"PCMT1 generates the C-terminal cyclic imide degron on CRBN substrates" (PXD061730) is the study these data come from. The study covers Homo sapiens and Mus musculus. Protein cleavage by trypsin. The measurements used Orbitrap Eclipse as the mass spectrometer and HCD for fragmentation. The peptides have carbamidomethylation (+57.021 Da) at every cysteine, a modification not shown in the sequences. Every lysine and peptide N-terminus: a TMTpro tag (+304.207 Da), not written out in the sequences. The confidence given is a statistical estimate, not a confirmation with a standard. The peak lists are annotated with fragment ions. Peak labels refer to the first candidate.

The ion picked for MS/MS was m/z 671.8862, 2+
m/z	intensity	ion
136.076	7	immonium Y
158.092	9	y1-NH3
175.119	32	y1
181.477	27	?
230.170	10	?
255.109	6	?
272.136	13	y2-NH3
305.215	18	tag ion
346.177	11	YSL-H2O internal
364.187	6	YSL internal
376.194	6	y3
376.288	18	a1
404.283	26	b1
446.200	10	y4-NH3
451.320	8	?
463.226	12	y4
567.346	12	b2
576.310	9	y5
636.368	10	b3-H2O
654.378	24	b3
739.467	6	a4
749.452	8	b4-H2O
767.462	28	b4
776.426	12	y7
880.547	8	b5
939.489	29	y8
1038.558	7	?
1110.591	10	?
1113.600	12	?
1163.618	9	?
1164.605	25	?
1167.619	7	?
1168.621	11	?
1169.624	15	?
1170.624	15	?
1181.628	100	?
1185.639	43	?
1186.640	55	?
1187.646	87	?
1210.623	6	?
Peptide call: VYSLLSSNR
Match confidence: confident
Mods: only the fixed ones
Precursor error: +0.1 ppm
Share of listed intensity explained: 41%
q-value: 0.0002
Precursor neutral mass: 1341.758 Da